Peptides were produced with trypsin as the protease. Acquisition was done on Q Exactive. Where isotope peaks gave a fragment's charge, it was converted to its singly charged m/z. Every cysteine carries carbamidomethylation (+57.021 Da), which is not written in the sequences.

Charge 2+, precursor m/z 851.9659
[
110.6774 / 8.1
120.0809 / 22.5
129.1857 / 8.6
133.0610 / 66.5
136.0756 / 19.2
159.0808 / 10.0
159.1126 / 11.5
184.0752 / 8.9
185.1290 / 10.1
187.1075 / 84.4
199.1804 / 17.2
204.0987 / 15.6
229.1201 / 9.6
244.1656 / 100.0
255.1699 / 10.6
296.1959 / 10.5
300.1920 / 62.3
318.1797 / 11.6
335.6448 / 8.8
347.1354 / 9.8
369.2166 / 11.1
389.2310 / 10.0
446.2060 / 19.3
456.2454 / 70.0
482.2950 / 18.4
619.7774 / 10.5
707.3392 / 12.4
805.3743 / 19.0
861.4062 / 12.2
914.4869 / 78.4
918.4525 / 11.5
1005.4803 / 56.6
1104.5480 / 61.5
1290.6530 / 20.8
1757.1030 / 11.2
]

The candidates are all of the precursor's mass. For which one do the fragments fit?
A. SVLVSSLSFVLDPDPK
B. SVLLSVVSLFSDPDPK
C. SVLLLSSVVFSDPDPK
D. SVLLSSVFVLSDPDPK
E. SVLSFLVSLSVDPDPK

Answer: B
Tally of matched b and y ions: 4 for A, 9 for B, 6 for C, 5 for D and 4 for E.

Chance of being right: 0.99
Annotation: 244.1656 -> y2; 187.1075 -> b2; 456.2454 -> y4; 300.1920 -> b3; 1104.5480 -> y10; 1005.4803 -> y9; 120.0809 -> F immonium; 1290.6530 -> y12; 805.3743 -> y7; 482.2950 -> b5-H2O; 918.4525 -> y8; 159.1126 -> a2